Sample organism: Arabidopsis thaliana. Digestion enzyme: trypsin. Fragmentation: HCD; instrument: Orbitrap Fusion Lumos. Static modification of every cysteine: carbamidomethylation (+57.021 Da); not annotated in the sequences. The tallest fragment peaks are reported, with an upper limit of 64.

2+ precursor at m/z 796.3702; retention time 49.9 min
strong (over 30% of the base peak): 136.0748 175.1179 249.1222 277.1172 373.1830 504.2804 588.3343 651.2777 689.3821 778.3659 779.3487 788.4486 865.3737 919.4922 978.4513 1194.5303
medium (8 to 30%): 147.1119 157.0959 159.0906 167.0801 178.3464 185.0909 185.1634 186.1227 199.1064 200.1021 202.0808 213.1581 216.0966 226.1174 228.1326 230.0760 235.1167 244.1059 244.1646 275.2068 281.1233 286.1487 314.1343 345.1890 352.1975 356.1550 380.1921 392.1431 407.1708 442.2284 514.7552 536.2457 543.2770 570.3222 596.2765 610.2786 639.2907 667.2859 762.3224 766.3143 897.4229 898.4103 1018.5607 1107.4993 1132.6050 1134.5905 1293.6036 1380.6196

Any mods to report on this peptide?
Nope.

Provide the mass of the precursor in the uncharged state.
Applying (m/z − 1.00728) × 2 yields 1590.726 Da.

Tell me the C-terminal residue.
Arginine [R].

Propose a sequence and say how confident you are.
GGPSVSEIVDSMEER 0.99

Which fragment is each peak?
175.1179  y(1)
281.1233  b(4)-18
286.1487  y(2)-18
380.1921  b(5)-18
596.2765  b(7)-18
651.2777  y(5)
766.3143  y(6)
865.3737  y(7)
978.4513  y(8)
1107.4993  y(9)
1194.5303  y(10)
1293.6036  y(11)
1380.6196  y(12)
Probable co-eluting peptide: FEDNFDATSNLNVMVTPTDKK (3+, m/z 796.05): y(1) 147.1119, y(2) 275.2068, b(2) 277.1172, b(3) 392.1431, y(5) 588.3343, y(6) 689.3821, y(7) 788.4486, y(8) 919.4922, y(9) 1018.5607, y(10) 1132.6050